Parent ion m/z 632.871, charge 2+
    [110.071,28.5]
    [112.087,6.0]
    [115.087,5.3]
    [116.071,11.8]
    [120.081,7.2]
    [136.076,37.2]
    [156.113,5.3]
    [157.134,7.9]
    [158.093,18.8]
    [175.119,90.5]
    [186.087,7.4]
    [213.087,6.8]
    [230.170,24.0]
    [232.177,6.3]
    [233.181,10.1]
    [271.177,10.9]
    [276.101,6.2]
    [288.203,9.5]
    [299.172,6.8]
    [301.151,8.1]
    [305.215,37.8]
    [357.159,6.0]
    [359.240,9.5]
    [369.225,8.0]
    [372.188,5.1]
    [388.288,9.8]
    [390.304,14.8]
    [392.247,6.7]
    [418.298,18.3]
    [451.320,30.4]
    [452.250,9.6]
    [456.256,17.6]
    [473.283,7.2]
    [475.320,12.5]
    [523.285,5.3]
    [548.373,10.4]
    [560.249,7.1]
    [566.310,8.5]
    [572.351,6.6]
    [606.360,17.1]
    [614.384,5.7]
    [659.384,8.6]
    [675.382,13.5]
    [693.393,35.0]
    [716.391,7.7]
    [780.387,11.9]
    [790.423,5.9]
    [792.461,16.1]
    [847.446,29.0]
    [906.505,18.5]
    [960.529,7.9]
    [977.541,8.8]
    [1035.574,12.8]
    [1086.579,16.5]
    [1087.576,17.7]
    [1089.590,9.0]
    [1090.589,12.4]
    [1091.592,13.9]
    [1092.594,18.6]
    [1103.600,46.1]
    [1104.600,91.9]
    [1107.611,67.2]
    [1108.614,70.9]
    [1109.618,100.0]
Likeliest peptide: [TMTpro]-IGMSVNAIR
Chance of being right: 0.99
Could also be: none
PTMs: a TMTpro tag on the N-terminus; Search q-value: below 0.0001; Protein: Transcription elongation factor A protein 1 (TCEA1, P23193); Location: 46-54; Taxon: Homo sapiens
Explained peaks: immonium R-NH3 = 112.087 | y1-NH3 = 158.093 | y1 = 175.119 | y2-NH3 = 271.177 | int(GMS) = 276.101 | y2 = 288.203 | int(NAI) = 299.172 | int(SVN) = 301.151 | whole tag = 305.215 | y3 = 359.240 | int(SVNA) = 372.188 | a1 = 390.304 | b1 = 418.298 | y4-NH3 = 456.256 | y4 = 473.283 | b2 = 475.320 | y5 = 572.351 | b3 = 606.360 | y6 = 659.384 | b4-H2O = 675.382 | b4 = 693.393 | y7 = 790.423 | b5 = 792.461 | y8 = 847.446 | b6 = 906.505 | b7 = 977.541

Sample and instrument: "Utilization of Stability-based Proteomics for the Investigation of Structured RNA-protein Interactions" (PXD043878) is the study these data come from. The material is from Homo sapiens. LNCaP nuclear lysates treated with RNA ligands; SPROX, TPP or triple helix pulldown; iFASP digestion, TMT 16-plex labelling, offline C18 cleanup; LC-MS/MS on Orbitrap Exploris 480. The sample: strain: LNCaP; material: nuclear lysate. The digest was prepared with trypsin. Peptides were fragmented with HCD and the spectra were recorded on Orbitrap Exploris 480.